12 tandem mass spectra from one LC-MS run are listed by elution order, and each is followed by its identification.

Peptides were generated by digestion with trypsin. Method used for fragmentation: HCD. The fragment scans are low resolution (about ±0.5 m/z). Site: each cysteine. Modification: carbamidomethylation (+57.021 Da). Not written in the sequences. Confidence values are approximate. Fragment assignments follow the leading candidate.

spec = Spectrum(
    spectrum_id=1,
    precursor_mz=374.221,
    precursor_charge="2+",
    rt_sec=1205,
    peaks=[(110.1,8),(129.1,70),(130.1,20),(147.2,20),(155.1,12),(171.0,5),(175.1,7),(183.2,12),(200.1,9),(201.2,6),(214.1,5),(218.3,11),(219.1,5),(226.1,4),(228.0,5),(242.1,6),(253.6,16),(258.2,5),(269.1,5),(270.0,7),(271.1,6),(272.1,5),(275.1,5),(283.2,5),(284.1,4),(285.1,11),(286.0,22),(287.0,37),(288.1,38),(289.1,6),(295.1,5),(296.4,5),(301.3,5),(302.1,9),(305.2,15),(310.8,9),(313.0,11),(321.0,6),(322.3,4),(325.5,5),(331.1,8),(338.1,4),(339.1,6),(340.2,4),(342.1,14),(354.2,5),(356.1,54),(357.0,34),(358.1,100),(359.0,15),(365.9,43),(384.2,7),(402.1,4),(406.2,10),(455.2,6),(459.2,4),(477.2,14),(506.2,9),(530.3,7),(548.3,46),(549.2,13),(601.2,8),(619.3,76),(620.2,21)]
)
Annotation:
147.2: y1
305.2: y3
406.2: y4
477.2: y5
548.3: y6
619.3: y7
200.1: b2
342.1: b4
129.1: y1-H2O
459.2: y5-H2O
183.2: b2-NH3
549.2: y6 M+1
620.2: y7 M+1
Best candidate: KAAATSAK
Reliability: 0.99
Modifications: none
Molecular formula: C31H58N10O11
Monoisotopic mass: 746.4287 Da
Backbone bonds with an ion: 6 of 7
Measured neutral mass: 746.427 Da
Stretches of unproven order: S6-A7

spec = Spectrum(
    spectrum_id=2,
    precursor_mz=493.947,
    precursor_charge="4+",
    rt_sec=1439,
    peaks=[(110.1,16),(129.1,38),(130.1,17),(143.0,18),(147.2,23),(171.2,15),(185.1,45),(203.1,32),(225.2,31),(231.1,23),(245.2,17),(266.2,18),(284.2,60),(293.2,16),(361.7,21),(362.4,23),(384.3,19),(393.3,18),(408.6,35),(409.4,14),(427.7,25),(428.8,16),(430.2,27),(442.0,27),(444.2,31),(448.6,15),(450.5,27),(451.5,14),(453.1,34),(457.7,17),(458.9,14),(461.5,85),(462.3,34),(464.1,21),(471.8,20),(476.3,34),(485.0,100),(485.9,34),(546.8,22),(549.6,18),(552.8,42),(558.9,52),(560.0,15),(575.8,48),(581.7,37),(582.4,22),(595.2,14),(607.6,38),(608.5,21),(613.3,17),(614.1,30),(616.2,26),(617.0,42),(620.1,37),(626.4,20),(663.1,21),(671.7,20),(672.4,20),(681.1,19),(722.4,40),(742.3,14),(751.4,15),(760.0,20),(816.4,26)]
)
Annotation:
147.2: y1
284.2: y2
393.3: y6 2+
558.9: y9 2+
616.2: y10 2+
681.1: y11 2+
760.0: y13 2+
552.8: y14 3+
581.7: y15 3+
620.1: y16 3+
231.1: b2
613.3: b6
742.3: b7
129.1: y1-H2O
266.2: y2-H2O
203.1: a2
110.1: immonium H
Best candidate: DDSHSAEDSEDEKEDHK
Reliability: 0.99
Modifications: none
Molecular formula: C76H113N23O39
Monoisotopic mass: 1971.7566 Da
Backbone bonds with an ion: 10 of 16
Measured neutral mass: 1971.759 Da
Stretches of unproven order: S5-A6, S9-D11, E12-D15

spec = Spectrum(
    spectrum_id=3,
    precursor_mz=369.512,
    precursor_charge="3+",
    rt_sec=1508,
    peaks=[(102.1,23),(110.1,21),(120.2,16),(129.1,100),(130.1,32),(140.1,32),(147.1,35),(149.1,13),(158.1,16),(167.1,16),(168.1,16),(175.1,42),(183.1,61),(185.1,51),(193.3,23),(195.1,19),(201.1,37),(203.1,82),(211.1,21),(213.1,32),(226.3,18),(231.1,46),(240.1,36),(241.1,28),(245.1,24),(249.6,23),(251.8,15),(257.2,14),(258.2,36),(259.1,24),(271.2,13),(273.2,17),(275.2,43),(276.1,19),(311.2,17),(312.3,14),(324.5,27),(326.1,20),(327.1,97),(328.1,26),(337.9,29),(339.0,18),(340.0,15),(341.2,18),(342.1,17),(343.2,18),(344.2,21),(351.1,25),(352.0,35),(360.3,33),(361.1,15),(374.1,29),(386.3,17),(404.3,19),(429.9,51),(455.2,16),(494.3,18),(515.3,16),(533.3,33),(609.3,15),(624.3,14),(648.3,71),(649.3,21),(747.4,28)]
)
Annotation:
147.1: y1
275.2: y2
404.3: y3
533.3: y4
648.3: y5
747.4: y6
374.1: y6 2+
231.1: b2
352.0: b6 2+
129.1: y1-H2O
257.2: y2-H2O
213.1: b2-H2O
203.1: a2
649.3: y5 M+1
Best candidate: TEEVDEEKK
Reliability: 0.99
Modifications: none
Molecular formula: C45H75N11O21
Monoisotopic mass: 1105.5139 Da
Backbone bonds with an ion: 7 of 8
Measured neutral mass: 1105.514 Da
Stretches of unproven order: T1-E2

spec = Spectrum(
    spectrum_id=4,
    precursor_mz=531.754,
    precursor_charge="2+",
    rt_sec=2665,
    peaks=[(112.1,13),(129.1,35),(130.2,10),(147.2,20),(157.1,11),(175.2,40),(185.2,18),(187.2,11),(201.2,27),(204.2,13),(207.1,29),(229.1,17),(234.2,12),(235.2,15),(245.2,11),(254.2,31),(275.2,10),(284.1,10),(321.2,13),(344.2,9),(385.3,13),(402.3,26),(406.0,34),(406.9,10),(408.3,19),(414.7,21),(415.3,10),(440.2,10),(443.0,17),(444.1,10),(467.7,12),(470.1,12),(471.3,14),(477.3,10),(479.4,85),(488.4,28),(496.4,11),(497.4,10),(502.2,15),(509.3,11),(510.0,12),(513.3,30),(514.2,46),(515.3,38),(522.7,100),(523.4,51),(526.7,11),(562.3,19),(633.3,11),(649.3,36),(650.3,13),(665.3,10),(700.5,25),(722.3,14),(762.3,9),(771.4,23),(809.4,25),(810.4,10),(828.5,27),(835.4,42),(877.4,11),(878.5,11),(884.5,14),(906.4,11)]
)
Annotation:
175.2: y1
402.3: y3
562.3: y4
649.3: y5
762.3: y6
877.4: y7
157.1: y1-H2O
385.3: y3-NH3
284.1: b3-NH3
771.4: b7-H2O
633.3: a6
522.7: prec-H2O 2+
650.3: y5 M+1
Best candidate: QGDLSCQVR
Reliability: 0.99
Modifications: only the fixed ones
Molecular formula: C41H71N15O16S
Monoisotopic mass: 1061.4924 Da
Backbone bonds with an ion: 6 of 8
Measured neutral mass: 1061.493 Da
Stretches of unproven order: Q1-G2, Q7-V8

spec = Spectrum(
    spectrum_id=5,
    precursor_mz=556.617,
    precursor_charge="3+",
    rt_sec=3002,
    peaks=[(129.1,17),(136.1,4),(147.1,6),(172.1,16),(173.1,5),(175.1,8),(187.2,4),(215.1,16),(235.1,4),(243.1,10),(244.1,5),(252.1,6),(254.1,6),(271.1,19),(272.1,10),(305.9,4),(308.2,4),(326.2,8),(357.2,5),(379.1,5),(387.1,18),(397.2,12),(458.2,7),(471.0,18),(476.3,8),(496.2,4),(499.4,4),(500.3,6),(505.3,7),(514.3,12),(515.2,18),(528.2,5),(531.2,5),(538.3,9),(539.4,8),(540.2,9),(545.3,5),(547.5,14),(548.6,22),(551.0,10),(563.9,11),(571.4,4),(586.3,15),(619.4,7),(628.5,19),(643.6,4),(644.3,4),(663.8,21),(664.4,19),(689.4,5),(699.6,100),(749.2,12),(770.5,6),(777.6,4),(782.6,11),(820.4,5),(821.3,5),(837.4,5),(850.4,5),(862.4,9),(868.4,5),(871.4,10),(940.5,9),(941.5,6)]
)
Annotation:
175.1: y1
515.2: y4
644.3: y5
940.5: y8
471.0: y8 2+
563.9: y10 2+
628.5: y11 2+
663.8: y12 2+
699.6: y13 2+
749.2: y14 2+
777.6: y15 2+
172.1: b2
271.1: b3
243.1: a3
514.3: y9 2+ or a6
941.5: y8 M+1
Best candidate: NGVAAEVSPAKEENPR
Reliability: 0.99
Modifications: none
Molecular formula: C69H114N22O26
Monoisotopic mass: 1666.8275 Da
Backbone bonds with an ion: 10 of 15
Measured neutral mass: 1666.829 Da
Stretches of unproven order: V7-S8, P9-K11, E13-P15

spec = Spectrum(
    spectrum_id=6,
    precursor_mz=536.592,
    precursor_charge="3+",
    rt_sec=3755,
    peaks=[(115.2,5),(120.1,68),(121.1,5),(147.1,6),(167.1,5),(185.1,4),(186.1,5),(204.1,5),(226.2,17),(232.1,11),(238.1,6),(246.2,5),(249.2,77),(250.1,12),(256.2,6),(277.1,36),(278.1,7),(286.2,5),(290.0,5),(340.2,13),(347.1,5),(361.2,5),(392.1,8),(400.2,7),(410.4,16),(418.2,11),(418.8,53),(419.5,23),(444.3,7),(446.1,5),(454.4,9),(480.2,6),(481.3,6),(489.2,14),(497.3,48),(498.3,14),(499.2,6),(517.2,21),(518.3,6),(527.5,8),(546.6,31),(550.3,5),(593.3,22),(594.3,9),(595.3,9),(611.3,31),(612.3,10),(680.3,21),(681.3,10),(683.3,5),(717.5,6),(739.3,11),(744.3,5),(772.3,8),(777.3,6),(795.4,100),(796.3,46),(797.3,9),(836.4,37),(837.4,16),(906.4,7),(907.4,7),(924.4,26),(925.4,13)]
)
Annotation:
400.2: y3
497.3: y4
249.2: y4 2+
611.3: y5
739.3: y6
836.4: y7
418.8: y7 2+
907.4: y8
454.4: y8 2+
546.6: y10 2+
232.1: b2
361.2: b3
418.2: b4
517.2: b5
772.3: b8
717.5: b14 2+
286.2: y2-NH3
593.3: y5-H2O
683.3: b7-H2O
204.1: a2
489.2: a5 or y9-NH3 2+
680.3: y13-NH3 2+ or y13-H2O 2+
498.3: y4 M+1
518.3: b5 M+1
612.3: y5 M+1
837.4: y7 M+1
Best candidate: ACEGVPSAPQNPPQR
Reliability: 0.99
Modifications: only the fixed ones
Molecular formula: C66H106N22O23S
Monoisotopic mass: 1606.7522 Da
Backbone bonds with an ion: 11 of 14
Measured neutral mass: 1606.754 Da
Stretches of unproven order: A1-C2, P6-S7, P13-Q14

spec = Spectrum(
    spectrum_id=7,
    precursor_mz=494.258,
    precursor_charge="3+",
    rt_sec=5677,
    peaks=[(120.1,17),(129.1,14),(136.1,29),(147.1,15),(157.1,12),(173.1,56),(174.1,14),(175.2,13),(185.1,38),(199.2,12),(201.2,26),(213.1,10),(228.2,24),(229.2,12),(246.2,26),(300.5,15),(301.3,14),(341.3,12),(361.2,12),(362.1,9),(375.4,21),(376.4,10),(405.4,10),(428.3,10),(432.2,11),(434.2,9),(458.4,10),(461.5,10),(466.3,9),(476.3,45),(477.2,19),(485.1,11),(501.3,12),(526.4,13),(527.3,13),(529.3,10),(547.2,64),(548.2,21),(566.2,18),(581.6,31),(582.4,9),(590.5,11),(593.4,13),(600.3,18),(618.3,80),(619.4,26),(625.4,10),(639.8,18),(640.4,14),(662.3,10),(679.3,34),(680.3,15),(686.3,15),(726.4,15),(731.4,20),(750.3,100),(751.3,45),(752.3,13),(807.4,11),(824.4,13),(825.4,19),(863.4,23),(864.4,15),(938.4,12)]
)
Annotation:
246.2: y2
476.3: y4
547.2: y5
731.4: y7
458.4: y9 2+
566.2: b4
679.3: b5
750.3: b6
863.4: b7
432.2: b7 2+
157.1: y1-H2O
529.3: y5-H2O
434.2: b3-NH3
662.3: b5-NH3
618.3: y6 or b11 2+
477.2: y4 M+1
680.3: b5 M+1
751.3: b6 M+1
864.4: b7 M+1
Best candidate: M(+15.99)RFDLALAATEAR
Reliability: 0.99
Modifications: oxidation on M1
Molecular formula: C63H105N19O20S
Monoisotopic mass: 1479.7504 Da
Backbone bonds with an ion: 7 of 12
Measured neutral mass: 1479.752 Da
Stretches of unproven order: M1-D4, T10-E11, A12-R13

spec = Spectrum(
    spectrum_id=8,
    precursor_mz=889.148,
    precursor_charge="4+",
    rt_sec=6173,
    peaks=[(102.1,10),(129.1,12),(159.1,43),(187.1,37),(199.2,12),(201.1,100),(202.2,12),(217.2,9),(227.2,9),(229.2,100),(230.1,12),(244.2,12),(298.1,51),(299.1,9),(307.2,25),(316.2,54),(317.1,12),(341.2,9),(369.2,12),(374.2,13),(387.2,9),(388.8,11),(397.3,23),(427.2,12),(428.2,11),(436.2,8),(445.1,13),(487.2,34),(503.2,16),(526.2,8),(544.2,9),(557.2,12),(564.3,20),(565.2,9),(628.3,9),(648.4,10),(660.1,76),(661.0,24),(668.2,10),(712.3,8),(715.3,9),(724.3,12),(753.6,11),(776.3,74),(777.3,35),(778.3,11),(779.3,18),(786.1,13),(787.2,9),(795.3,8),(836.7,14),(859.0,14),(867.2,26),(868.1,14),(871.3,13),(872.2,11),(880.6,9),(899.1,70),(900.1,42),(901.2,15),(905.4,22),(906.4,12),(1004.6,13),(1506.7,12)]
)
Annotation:
307.2: y2
436.2: y3
564.3: y4
776.3: y6
388.8: y6 2+
905.4: y7
712.3: y11 2+
786.1: y12 2+
899.1: y14 2+
795.3: y19 3+
229.2: b2
316.2: b3
544.2: b5
129.1: y1-H2O
298.1: b3-H2O
397.3: b4-H2O
526.2: b5-H2O
201.1: a2
565.2: y4 M+1
777.3: y6 M+1
906.4: y7 M+1
Best candidate: VESVEPSENEASKELEPEM(+15.99)EFEIEPDKECK
Reliability: 0.90
Modifications: oxidation on M19
Molecular formula: C149H233N35O61S2
Monoisotopic mass: 3552.5648 Da
Backbone bonds with an ion: 12 of 29
Measured neutral mass: 3552.563 Da
Stretches of unproven order: V1-E2, V4-E5, P6-A11, S12-E16, P17-E18, E20-I23, P25-D26, C29-K30

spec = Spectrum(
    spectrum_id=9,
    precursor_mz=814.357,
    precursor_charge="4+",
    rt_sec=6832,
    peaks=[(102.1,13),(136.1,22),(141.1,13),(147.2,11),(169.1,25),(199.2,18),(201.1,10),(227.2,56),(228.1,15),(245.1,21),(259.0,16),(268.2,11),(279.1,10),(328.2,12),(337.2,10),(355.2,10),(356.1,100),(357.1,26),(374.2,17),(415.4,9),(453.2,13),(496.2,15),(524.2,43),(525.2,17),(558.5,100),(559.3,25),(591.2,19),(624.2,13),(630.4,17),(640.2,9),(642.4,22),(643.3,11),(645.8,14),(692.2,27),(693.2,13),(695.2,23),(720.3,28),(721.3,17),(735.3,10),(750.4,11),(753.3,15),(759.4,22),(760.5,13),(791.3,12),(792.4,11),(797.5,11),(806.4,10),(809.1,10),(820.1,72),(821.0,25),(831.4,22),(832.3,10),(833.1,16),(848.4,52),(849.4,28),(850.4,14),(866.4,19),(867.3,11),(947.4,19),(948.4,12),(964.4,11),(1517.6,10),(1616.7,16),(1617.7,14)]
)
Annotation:
147.2: y1
591.2: y5
720.3: y6
848.4: y7
947.4: y8
558.5: y10 2+
642.4: y12 2+
820.1: y15 2+
624.2: b5
753.3: b6
866.4: b7
630.4: b10 2+
1517.6: b12
759.4: b12 2+
1616.7: b13
809.1: b13 2+
831.4: y7-NH3
735.3: b6-H2O
102.1: a1
136.1: immonium Y
832.3: y7-NH3 M+1
849.4: y7 M+1
867.3: b7 M+1
948.4: y8 M+1
1617.7: b13 M+1
Best candidate: ELDEHELDYDEEVPEEPAPAVQEDEAEK
Reliability: 0.95
Modifications: none
Molecular formula: C138H204N32O59
Monoisotopic mass: 3253.3946 Da
Backbone bonds with an ion: 13 of 27
Measured neutral mass: 3253.399 Da
Stretches of unproven order: E1-H5, D8-D10, P14-E16, P17-A18, P19-A20, D24-E27

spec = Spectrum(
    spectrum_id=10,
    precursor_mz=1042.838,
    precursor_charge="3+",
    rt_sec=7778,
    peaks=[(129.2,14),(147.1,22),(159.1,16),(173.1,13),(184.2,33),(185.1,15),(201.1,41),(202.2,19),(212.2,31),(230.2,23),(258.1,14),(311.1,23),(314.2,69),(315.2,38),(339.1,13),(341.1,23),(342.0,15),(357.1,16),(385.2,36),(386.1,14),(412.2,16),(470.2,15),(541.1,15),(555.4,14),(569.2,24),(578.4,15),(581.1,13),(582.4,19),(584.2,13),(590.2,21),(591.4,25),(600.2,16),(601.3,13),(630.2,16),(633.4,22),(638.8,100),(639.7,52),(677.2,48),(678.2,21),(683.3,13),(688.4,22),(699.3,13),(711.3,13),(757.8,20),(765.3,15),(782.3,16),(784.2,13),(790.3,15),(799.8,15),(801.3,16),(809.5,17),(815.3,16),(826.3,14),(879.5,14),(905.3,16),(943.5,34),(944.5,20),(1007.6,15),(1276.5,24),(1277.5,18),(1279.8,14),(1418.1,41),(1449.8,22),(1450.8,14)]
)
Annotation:
147.1: y1
677.2: y7
790.3: y8
905.3: y9
1276.5: y12
638.8: y12 2+
688.4: y13 2+
201.1: b2
314.2: b3
385.2: b4
1279.8: b13
129.2: y1-H2O
173.1: a2
590.2: y6 or y11 2+
678.2: y7 M+1
1277.5: y12 M+1
Best candidate: AELAPVNTEGALLDNGSVVPNCDISNGGSQK
Reliability: 0.90
Modifications: only the fixed ones
Molecular formula: C129H212N38O50S
Monoisotopic mass: 3125.4935 Da
Backbone bonds with an ion: 10 of 30
Measured neutral mass: 3125.492 Da
Stretches of unproven order: A1-E2, P5-L13, D14-V18, P20-C22, S25-Q30

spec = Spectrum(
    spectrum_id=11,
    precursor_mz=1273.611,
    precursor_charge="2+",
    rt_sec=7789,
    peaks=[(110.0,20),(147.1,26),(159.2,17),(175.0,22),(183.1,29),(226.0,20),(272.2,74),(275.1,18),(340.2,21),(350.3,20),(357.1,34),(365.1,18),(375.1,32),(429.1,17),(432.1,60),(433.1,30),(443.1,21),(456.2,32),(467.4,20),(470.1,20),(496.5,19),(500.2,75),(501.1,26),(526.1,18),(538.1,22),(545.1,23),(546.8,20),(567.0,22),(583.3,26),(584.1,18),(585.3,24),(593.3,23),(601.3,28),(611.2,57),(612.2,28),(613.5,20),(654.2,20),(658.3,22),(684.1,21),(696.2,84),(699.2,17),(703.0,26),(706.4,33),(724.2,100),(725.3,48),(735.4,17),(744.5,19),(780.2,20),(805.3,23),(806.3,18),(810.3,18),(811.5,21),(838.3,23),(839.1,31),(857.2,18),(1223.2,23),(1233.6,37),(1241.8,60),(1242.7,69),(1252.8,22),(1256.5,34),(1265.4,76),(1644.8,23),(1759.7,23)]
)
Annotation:
175.0: y1
272.2: y2
432.1: y3
545.1: y4
658.3: y5
805.3: y6
375.1: b4
611.2: b6
724.2: b7
838.3: b8
357.1: b4-H2O
456.2: b5-H2O
593.3: b6-H2O
706.4: b7-H2O
1233.6: b12-H2O
583.3: a6
810.3: a8
696.2: a7 or y11-H2O 2+
1265.4: prec-NH3 2+
110.0: immonium H
612.2: b6 M+1
725.3: b7 M+1
Best candidate: DTGTVHLNELGNTQNFM(+15.99)LLCPR
Reliability: 0.90
Modifications: oxidation on M17
Molecular formula: C107H172N32O36S2
Monoisotopic mass: 2545.2053 Da
Backbone bonds with an ion: 10 of 21
Measured neutral mass: 2545.207 Da
Stretches of unproven order: D1-T4, V5-H6, E9-F16

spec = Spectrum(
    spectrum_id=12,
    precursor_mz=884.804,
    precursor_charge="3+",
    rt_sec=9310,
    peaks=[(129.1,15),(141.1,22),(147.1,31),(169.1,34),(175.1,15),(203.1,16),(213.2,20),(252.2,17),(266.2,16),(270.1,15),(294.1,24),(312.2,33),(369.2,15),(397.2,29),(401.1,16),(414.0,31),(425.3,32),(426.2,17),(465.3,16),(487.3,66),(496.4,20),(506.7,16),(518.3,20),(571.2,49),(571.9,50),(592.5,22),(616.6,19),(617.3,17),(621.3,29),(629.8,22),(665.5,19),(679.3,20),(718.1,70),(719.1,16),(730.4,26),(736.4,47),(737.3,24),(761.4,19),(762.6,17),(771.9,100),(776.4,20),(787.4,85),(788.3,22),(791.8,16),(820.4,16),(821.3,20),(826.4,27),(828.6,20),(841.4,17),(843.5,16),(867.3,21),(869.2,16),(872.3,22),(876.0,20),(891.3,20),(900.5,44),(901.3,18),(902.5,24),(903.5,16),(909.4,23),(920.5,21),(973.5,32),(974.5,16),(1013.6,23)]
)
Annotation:
147.1: y1
761.4: y6
973.5: y8
487.3: y8 2+
718.1: y13 2+
867.3: y17 2+
425.3: b4
621.3: b6
736.4: b7
920.5: b9
129.1: y1-H2O
518.3: y4-NH3
902.5: b9-H2O
737.3: b7 M+1
903.5: b9-H2O M+1
974.5: y8 M+1
Best candidate: IPDVPVDPSPGSGPPVPAPDLLM(+15.99)QIK
Reliability: 0.90
Modifications: oxidation on M23
Molecular formula: C120H194N28O37S
Monoisotopic mass: 2651.3880 Da
Backbone bonds with an ion: 8 of 25
Measured neutral mass: 2651.390 Da
Stretches of unproven order: I1-V4, P5-V6, P8-S9, P10-G13, P14-A18, P19-D20, L21-I25